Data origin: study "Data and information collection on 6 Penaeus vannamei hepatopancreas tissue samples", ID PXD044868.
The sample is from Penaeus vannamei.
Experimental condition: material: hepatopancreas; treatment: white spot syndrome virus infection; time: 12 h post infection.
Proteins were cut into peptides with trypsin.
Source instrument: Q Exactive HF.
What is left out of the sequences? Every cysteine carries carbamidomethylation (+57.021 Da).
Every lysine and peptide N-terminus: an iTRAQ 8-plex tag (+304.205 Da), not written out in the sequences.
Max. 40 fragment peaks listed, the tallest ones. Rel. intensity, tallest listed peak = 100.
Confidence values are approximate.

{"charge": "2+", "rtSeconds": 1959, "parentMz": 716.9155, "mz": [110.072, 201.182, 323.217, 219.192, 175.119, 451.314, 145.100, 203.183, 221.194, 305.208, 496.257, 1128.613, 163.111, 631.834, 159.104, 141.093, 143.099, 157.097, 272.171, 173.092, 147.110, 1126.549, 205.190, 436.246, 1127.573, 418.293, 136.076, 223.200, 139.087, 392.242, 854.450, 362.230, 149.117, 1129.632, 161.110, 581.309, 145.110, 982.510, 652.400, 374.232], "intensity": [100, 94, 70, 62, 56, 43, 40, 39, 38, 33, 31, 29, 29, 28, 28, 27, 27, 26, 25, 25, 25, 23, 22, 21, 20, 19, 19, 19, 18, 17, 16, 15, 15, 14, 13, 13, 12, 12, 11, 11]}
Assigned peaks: none
Best match: unidentified
Observed mass: 1431.816 Da